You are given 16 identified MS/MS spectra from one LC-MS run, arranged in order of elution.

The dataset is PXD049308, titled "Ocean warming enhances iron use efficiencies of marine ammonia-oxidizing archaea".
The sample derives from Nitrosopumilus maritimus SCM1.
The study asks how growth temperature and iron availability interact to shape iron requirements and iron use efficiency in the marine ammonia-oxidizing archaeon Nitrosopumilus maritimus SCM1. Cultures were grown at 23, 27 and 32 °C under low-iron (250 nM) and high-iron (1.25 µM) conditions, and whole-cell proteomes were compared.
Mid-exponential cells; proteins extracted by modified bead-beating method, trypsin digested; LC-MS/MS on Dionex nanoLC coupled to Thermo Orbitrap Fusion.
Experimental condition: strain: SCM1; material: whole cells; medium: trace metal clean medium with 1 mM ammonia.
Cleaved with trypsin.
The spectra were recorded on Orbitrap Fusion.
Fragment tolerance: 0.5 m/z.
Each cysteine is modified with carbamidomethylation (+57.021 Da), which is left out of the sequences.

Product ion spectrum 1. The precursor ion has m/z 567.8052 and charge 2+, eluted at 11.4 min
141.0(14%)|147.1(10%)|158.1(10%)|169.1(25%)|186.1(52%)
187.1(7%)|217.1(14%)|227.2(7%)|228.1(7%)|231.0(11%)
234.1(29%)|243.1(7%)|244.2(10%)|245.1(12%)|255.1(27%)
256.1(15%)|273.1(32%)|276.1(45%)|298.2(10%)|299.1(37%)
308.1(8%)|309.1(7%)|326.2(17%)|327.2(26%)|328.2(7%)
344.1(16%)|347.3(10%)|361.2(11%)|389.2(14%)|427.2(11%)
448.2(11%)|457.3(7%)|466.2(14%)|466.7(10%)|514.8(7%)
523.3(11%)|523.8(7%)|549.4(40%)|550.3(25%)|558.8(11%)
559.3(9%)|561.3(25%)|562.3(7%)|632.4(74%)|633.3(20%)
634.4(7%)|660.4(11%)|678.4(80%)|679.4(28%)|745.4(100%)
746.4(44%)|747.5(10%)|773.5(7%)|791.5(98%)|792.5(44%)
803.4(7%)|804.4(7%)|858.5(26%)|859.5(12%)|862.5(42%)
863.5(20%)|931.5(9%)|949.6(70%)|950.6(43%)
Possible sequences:
* ANSALETTISK, probability 0.99
Annotation: 147.1 y1; 234.1 y2; 347.3 y3; 448.2 y4; 549.4 y5; 678.4 y6; 791.5 y7; 862.5 y8; 949.6 y9; 186.1 b2; 273.1 b3; 344.1 b4; 457.3 b5; 217.1 y2-NH3; 660.4 y6-H2O; 773.5 y7-H2O; 931.5 y9-H2O; 169.1 b2-NH3; 255.1 b3-H2O; 326.2 b4-H2O; 327.2 b4-NH3; 158.1 a2; 245.1 a3; 558.8 precursor-H2O++; 679.4 y6 M+1; 792.5 y7 M+1; 863.5 y8 M+1; 950.6 y9 M+1

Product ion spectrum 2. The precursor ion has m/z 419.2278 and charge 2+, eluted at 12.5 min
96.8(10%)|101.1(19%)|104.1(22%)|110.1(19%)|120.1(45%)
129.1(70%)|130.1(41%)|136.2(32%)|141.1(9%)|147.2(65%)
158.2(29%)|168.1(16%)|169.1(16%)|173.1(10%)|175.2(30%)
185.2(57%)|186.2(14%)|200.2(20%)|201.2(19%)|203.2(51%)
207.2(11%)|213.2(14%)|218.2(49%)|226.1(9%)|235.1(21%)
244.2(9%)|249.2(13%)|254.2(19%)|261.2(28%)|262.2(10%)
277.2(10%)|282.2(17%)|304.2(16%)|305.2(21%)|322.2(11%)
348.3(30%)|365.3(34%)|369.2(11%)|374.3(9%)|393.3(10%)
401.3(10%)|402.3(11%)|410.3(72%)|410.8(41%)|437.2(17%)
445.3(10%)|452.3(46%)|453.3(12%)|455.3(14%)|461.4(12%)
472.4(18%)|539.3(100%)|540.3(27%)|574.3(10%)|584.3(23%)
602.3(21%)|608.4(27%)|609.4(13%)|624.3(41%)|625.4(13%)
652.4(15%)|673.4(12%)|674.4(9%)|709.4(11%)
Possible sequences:
* QGLSSFAK, probability 0.99
Annotation: 147.2 y1; 218.2 y2; 365.3 y3; 452.3 y4; 539.3 y5; 652.4 y6; 709.4 y7; 186.2 b2; 129.1 y1-H2O; 200.2 y2-H2O; 168.1 b2-H2O; 169.1 b2-NH3; 282.2 b3-NH3; 369.2 b4-NH3; 455.3 b5-H2O; 602.3 b6-H2O; 673.4 b7-H2O; 101.1 a1; 158.2 a2; 410.3 precursor-H2O++; 120.1 immonium F; 453.3 y4 M+1; 540.3 y5 M+1

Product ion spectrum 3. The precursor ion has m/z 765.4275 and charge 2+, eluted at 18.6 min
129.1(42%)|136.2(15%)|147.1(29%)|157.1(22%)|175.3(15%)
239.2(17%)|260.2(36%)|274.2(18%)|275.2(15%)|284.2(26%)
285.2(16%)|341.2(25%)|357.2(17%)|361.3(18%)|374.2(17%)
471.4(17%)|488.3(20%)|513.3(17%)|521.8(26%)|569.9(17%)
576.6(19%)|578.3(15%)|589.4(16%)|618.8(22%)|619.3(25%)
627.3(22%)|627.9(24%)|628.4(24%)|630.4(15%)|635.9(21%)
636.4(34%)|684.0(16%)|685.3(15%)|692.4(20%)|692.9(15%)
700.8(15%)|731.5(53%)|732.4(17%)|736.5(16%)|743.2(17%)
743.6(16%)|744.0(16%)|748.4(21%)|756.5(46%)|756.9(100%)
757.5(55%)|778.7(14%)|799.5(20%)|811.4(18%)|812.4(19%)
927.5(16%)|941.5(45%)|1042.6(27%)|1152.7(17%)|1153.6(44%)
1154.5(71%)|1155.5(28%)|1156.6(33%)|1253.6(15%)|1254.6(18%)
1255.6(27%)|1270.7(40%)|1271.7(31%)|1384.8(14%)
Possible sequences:
* RPFASATPLTNNIK, probability 0.99
Annotation: 147.1 y1; 260.2 y2; 374.2 y3; 488.3 y4; 589.4 y5; 799.5 y7; 630.4 b6; 731.5 b7; 941.5 b9; 1042.6 b10; 1156.6 b11; 1270.7 b12; 635.9 b12++; 692.4 b13++; 357.2 y3-NH3; 811.4 b8-NH3; 1253.6 b12-NH3; 129.1 a1; 471.4 b9++ or y4-NH3; 756.5 precursor-H2O++; 732.4 b7 M+1; 1271.7 b12 M+1

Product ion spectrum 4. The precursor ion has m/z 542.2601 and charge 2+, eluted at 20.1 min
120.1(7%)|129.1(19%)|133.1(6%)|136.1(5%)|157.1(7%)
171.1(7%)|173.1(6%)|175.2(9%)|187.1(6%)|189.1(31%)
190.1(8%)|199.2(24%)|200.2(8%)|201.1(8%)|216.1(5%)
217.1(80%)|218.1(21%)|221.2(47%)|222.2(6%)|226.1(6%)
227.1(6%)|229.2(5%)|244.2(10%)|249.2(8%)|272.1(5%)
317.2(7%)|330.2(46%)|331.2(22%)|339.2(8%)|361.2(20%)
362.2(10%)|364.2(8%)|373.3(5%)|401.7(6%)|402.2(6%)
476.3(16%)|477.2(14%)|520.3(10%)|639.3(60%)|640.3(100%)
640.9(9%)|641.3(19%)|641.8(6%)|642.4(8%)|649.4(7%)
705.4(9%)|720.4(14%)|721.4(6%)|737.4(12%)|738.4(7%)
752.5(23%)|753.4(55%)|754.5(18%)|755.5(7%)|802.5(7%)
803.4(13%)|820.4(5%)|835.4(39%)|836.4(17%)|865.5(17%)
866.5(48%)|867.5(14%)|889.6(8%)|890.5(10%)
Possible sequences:
* TFDAEFTPR, probability 0.90
Annotation: 175.2 y1; 272.1 y2; 373.3 y3; 520.3 y4; 649.4 y5; 720.4 y6; 835.4 y7; 249.2 b2; 364.2 b3; 157.1 y1-H2O; 221.2 a2; 120.1 immonium F; 721.4 y6 M+1; 836.4 y7 M+1

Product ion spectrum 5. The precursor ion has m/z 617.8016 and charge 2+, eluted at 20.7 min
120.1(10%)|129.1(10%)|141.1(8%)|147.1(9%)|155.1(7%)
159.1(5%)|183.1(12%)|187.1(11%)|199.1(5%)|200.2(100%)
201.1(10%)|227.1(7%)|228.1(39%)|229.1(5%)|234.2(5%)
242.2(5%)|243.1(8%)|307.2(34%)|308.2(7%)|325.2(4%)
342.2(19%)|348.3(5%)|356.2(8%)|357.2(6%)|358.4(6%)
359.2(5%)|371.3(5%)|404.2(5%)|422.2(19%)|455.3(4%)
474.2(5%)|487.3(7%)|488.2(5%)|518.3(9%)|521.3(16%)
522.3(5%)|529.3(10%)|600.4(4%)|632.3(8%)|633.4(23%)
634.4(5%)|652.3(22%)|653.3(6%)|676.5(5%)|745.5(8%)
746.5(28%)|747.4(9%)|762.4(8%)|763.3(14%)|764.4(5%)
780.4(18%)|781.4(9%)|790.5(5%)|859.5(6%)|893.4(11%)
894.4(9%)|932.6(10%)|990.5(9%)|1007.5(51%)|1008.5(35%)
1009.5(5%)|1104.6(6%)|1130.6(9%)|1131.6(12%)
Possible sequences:
* NINIQMVDCK, probability 0.99
Annotation: 147.1 y1; 307.2 y2; 422.2 y3; 521.3 y4; 652.3 y5; 780.4 y6; 893.4 y7; 1007.5 y8; 228.1 b2; 342.2 b3; 455.3 b4; 129.1 y1-H2O; 404.2 y3-H2O; 762.4 y6-H2O; 763.3 y6-NH3; 990.5 y8-NH3; 325.2 b3-NH3; 200.2 a2; 522.3 y4 M+1; 653.3 y5 M+1; 764.4 y6-NH3 M+1; 781.4 y6 M+1; 1008.5 y8 M+1

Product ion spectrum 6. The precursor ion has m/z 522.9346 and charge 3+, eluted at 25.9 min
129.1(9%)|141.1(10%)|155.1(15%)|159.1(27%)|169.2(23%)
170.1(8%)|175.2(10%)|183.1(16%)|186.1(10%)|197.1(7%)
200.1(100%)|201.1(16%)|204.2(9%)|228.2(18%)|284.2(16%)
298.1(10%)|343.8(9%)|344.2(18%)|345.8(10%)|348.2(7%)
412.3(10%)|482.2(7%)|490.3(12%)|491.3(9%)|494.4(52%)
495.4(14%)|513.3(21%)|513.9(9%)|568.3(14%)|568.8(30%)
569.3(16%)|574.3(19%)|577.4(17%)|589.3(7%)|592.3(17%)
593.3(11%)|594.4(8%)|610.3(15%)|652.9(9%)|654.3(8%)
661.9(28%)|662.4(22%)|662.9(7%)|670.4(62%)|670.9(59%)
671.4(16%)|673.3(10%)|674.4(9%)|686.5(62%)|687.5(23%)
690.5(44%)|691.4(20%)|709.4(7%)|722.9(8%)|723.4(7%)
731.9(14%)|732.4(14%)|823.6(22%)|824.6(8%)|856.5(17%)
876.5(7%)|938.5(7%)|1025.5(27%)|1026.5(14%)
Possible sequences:
* NIWQSDHPVAMIR, probability 0.99
Annotation: 175.2 y1; 490.3 y4; 589.3 y5; 686.5 y6; 344.2 y6++; 823.6 y7; 412.3 y7++; 938.5 y8; 1025.5 y9; 513.3 y9++; 577.4 y10++; 670.4 y11++; 228.2 b2; 200.1 a2; 159.1 immonium W; 687.5 y6 M+1; 824.6 y7 M+1; 1026.5 y9 M+1

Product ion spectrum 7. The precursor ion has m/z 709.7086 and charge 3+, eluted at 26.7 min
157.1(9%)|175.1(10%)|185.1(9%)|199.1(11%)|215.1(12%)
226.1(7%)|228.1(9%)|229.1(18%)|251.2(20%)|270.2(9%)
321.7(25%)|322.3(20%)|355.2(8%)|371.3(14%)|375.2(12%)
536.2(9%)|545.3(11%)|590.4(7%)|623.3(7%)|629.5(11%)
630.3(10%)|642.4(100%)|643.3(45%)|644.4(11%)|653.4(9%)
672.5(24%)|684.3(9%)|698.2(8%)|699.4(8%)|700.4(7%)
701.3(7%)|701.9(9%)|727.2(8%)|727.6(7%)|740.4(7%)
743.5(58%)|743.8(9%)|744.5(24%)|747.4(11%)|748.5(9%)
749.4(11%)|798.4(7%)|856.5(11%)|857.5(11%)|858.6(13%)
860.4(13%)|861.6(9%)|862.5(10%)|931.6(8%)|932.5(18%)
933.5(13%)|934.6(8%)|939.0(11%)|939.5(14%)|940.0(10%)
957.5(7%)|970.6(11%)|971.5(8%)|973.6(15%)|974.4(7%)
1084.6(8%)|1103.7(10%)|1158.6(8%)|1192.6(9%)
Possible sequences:
* LHNIAGTYVGKDDPICVVR, probability 0.90
Annotation: 175.1 y1; 743.5 y6; 858.6 y7; 973.6 y8; 1158.6 y10; 629.5 y11++; 939.0 y17++; 251.2 b2; 157.1 y1-H2O; 355.2 y3-H2O; 1084.6 y9-NH3; 974.4 y8 M+1

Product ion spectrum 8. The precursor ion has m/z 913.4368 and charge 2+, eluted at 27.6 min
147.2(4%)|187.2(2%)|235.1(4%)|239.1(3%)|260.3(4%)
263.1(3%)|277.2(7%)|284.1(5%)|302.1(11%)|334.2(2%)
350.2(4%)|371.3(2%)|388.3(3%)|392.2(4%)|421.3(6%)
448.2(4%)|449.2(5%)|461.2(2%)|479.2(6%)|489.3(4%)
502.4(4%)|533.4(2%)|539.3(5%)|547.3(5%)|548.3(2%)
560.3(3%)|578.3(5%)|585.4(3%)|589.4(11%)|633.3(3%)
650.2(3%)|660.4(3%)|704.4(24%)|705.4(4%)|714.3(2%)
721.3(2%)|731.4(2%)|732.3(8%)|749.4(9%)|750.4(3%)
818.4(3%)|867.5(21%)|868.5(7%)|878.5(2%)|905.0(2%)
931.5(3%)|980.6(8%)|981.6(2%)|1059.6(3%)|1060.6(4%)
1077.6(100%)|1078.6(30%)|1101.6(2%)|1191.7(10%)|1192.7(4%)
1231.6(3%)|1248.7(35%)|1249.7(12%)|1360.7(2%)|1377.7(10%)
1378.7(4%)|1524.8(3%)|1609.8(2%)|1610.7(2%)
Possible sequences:
* VSDFEGNPLYDSNQLK, probability 0.99
Annotation: 147.2 y1; 260.3 y2; 388.3 y3; 502.4 y4; 589.4 y5; 704.4 y6; 867.5 y7; 980.6 y8; 1077.6 y9; 539.3 y9++; 1191.7 y10; 1248.7 y11; 1377.7 y12; 1524.8 y13; 187.2 b2; 302.1 b3; 449.2 b4; 578.3 b5; 749.4 b7; 371.3 y3-NH3; 1059.6 y9-H2O; 1060.6 y9-NH3; 1231.6 y11-NH3; 1360.7 y12-NH3; 284.1 b3-H2O; 560.3 b5-H2O; 731.4 b7-H2O; 732.3 b7-NH3; 421.3 a4; 721.3 a7; 818.4 a8; 931.5 a9; 705.4 y6 M+1; 750.4 b7 M+1; 868.5 y7 M+1; 981.6 y8 M+1; 1078.6 y9 M+1; 1192.7 y10 M+1; 1249.7 y11 M+1; 1378.7 y12 M+1

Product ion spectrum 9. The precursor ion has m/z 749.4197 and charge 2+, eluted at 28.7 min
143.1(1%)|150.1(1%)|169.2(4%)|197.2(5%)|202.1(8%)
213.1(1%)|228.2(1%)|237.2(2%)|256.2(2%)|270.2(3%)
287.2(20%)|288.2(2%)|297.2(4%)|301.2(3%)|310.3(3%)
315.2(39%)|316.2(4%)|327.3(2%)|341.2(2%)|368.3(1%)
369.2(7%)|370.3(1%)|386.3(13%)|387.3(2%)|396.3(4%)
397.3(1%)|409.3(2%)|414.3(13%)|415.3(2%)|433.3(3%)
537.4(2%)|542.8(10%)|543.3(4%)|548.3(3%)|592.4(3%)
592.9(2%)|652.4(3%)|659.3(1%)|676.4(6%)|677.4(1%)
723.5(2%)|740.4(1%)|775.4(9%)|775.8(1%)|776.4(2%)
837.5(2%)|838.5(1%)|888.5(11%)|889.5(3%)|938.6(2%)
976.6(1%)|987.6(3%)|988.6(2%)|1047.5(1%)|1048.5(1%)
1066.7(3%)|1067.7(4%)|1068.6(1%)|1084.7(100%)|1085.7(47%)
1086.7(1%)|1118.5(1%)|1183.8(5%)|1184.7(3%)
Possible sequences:
* SGGLVPVIVQDANTK, probability 0.99
Annotation: 433.3 y4; 548.3 y5; 676.4 y6; 775.4 y7; 888.5 y8; 987.6 y9; 1084.7 y10; 542.8 y10++; 1183.8 y11; 202.1 b3; 315.2 b4; 414.3 b5; 723.5 b8; 1066.7 y10-H2O; 1067.7 y10-NH3; 297.2 b4-H2O; 396.3 b5-H2O; 287.2 a4; 386.3 a5; 397.3 b5-H2O M+1; 677.4 y6 M+1; 889.5 y8 M+1; 988.6 y9 M+1; 1068.6 y10-NH3 M+1; 1085.7 y10 M+1; 1184.7 y11 M+1

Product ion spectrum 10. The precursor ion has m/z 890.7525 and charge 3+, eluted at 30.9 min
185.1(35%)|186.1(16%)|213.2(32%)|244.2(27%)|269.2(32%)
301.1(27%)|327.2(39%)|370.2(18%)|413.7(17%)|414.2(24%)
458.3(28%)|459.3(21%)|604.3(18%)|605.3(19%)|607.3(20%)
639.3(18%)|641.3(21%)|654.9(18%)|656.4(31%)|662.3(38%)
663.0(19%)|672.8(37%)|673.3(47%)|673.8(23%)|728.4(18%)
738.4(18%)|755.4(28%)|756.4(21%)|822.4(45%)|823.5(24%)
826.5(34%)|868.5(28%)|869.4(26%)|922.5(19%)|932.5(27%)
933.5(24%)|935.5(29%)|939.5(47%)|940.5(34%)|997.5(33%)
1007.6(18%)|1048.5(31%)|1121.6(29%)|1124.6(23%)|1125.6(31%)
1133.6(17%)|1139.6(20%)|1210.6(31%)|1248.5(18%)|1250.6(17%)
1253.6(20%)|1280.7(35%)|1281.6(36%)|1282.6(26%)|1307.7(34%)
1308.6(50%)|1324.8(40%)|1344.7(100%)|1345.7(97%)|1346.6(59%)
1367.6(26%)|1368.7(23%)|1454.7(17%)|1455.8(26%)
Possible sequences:
* SPSGNNVVAIGQTTPDAEGM(+15.99)FGTEFK, probability 0.90
Annotation: 728.4 y6; 932.5 y8; 1344.7 y12; 672.8 y12++; 185.1 b2; 656.4 b7; 755.4 b8; 826.5 b9; 413.7 b9++; 939.5 b10; 639.3 b7-NH3; 738.4 b8-NH3; 922.5 b10-NH3; 654.9 b14-H2O++; 1253.6 b25-H2O++; 244.2 a3; 1124.6 b12 or b23++; 940.5 b10 M+1; 1345.7 y12 M+1

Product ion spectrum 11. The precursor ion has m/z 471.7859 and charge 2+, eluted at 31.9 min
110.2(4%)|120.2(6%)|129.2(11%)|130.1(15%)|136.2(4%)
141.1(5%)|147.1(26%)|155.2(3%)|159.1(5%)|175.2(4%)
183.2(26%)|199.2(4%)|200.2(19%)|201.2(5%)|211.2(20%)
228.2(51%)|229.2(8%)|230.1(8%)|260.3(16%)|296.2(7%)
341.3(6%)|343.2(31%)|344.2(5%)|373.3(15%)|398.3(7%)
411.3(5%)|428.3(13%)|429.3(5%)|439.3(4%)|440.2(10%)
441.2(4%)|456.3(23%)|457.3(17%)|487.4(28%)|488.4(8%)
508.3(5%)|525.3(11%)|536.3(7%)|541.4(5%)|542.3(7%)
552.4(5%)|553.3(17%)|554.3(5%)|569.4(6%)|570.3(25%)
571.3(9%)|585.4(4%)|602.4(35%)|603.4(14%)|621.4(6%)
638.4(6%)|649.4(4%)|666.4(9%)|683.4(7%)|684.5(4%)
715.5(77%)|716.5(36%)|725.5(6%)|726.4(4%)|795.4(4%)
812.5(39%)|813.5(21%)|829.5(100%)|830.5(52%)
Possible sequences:
* INLDNLIK, probability 0.99
Annotation: 147.1 y1; 260.3 y2; 373.3 y3; 487.4 y4; 602.4 y5; 715.5 y6; 829.5 y7; 228.2 b2; 341.3 b3; 456.3 b4; 570.3 b5; 683.4 b6; 129.2 y1-H2O; 130.1 y1-NH3; 585.4 y5-NH3; 812.5 y7-NH3; 211.2 b2-NH3; 439.3 b4-NH3; 552.4 b5-H2O; 553.3 b5-NH3; 666.4 b6-NH3; 200.2 a2; 428.3 a4; 542.3 a5; 488.4 y4 M+1; 554.3 b5-NH3 M+1; 571.3 b5 M+1; 603.4 y5 M+1; 716.5 y6 M+1; 813.5 y7-NH3 M+1; 830.5 y7 M+1

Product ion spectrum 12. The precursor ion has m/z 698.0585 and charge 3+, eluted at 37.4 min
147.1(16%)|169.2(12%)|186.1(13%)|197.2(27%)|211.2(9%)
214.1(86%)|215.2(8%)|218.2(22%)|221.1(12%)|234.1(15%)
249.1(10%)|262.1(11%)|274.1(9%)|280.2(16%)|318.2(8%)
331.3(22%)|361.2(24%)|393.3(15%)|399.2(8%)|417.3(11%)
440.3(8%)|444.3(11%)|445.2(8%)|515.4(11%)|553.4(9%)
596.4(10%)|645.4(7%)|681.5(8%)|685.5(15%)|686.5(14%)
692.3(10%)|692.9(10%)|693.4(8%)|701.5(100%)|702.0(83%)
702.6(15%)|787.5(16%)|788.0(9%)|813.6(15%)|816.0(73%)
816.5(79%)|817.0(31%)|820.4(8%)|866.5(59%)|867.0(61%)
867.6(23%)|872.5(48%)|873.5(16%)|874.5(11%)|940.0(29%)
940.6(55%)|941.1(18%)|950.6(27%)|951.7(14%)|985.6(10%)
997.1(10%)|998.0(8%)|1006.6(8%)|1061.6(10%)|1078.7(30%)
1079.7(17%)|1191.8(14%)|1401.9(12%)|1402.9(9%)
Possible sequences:
* VNFTGGDPLIQHQAVALLAK, probability 0.99
Annotation: 147.1 y1; 218.2 y2; 331.3 y3; 444.3 y4; 515.4 y5; 685.5 y7; 813.6 y8; 950.6 y9; 1078.7 y10; 1191.8 y11; 1401.9 y13; 701.5 y13++; 787.5 y15++; 816.0 y16++; 866.5 y17++; 940.0 y18++; 997.1 y19++; 214.1 b2; 361.2 b3; 1061.6 y10-NH3; 197.2 b2-NH3; 872.5 b17-H2O++; 186.1 a2; 596.4 y11++ or y6-H2O; 692.3 precursor-H2O+++; 951.7 y9 M+1; 1079.7 y10 M+1; 1402.9 y13 M+1

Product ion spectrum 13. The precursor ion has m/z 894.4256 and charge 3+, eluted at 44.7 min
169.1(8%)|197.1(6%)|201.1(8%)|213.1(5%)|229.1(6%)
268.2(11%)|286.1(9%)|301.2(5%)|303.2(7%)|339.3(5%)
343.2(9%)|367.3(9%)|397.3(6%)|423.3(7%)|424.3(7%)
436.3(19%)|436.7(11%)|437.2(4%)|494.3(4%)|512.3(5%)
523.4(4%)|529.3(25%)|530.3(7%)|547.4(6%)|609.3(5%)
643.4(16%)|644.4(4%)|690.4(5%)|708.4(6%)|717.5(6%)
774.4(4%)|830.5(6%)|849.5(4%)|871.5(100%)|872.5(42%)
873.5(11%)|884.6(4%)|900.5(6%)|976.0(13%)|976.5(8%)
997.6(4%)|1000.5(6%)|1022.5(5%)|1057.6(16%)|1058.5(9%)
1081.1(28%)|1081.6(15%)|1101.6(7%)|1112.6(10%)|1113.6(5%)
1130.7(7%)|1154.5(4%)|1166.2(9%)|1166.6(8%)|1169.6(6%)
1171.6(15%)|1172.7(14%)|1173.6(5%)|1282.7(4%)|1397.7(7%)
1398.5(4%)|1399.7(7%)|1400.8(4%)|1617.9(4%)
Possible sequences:
* DGLPDPIADQFIDINGEPMNPEQR, probability 0.99
Annotation: 303.2 y2; 529.3 y4; 643.4 y5; 774.4 y6; 871.5 y7; 436.3 y7++; 1000.5 y8; 1057.6 y9; 1171.6 y10; 1399.7 y12; 830.5 y14++; 286.1 b3; 708.4 b7; 1022.5 b10; 1169.6 b11; 1282.7 b12; 1397.7 b13; 512.3 y4-NH3; 1154.5 y10-NH3; 268.2 b3-H2O; 530.3 y4 M+1; 644.4 y5 M+1; 872.5 y7 M+1; 1058.5 y9 M+1; 1172.7 y10 M+1; 1400.8 y12 M+1

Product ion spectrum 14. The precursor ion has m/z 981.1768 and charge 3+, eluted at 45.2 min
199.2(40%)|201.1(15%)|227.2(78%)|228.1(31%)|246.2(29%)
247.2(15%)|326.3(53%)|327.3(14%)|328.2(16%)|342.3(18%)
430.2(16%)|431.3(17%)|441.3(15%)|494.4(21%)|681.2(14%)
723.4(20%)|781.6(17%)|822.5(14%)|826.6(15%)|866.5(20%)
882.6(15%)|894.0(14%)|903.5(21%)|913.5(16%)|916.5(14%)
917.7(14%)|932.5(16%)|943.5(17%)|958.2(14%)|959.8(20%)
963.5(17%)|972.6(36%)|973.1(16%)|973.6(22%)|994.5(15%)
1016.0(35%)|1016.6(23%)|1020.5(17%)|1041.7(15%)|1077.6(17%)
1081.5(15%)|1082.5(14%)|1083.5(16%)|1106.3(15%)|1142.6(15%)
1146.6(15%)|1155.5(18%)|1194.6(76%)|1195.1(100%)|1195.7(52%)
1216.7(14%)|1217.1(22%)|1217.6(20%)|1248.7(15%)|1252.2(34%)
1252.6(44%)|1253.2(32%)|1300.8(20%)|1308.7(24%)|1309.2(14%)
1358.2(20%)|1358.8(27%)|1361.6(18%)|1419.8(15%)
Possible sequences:
* IIVLDPTENCPAAQVGAEQIVADFKDK, probability 0.90
Annotation: 723.4 y6; 822.5 y7; 1419.8 y13; 894.0 y17++; 1194.6 y22++; 1252.2 y23++; 1308.7 y24++; 1358.2 y25++; 227.2 b2; 326.3 b3; 1155.5 b10; 1252.6 b11; 866.5 b17-H2O++; 199.2 a2

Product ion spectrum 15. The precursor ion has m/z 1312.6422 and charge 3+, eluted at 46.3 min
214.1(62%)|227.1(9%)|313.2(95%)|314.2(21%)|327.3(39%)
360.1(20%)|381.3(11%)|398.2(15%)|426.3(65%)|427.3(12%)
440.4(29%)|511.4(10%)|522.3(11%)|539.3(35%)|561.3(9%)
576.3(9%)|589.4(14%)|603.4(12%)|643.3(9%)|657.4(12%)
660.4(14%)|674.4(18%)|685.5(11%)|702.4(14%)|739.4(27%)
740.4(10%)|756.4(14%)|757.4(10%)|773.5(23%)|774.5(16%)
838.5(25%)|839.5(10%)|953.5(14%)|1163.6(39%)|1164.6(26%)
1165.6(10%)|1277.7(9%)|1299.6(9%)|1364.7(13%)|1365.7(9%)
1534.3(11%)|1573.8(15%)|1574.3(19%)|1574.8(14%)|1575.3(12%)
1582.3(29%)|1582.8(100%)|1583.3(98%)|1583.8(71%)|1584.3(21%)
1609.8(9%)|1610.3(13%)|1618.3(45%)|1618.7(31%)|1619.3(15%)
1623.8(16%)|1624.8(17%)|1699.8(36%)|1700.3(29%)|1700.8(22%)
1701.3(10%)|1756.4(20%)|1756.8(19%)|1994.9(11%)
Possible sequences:
* VNVLIYAPGWNEDDDKIEQIGTTSNPIDVYTDANR, probability 0.90
Annotation: 360.1 y3; 576.3 y5; 739.4 y6; 838.5 y7; 953.5 y8; 1163.6 y10; 1277.7 y11; 1364.7 y12; 1623.8 y15; 1582.3 y28++; 214.1 b2; 313.2 b3; 426.3 b4; 539.3 b5; 702.4 b6; 773.5 b7; 522.3 b5-NH3; 685.5 b6-NH3; 756.4 b7-NH3; 511.4 a5; 427.3 b4 M+1; 740.4 y6 M+1; 839.5 y7 M+1; 1164.6 y10 M+1; 1365.7 y12 M+1; 1624.8 y15 M+1

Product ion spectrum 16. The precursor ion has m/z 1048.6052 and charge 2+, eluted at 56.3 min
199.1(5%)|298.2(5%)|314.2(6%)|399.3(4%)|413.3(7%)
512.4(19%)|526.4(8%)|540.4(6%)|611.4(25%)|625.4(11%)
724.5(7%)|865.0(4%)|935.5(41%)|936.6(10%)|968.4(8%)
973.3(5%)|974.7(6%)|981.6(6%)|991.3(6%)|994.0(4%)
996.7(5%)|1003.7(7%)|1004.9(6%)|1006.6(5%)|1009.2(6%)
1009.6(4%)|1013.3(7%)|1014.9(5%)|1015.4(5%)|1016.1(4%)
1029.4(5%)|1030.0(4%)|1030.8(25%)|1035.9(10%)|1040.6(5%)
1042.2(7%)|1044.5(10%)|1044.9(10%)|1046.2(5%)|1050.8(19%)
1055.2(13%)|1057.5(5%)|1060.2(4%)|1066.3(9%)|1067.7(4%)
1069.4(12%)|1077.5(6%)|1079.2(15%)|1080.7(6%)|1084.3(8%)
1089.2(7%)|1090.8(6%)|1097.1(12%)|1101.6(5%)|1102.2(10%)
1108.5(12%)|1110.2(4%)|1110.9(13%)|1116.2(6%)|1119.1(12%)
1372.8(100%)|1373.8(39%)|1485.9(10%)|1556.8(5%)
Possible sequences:
* VVVLEALPNILPGFSESLAK, probability 0.90
Annotation: 935.5 y9; 1372.8 y13; 1485.9 y14; 1556.8 y15; 199.1 b2; 298.2 b3; 540.4 b5; 611.4 b6; 724.5 b7; 314.2 y3-NH3; 1030.8 b10-H2O; 512.4 a5; 936.6 y9 M+1; 1373.8 y13 M+1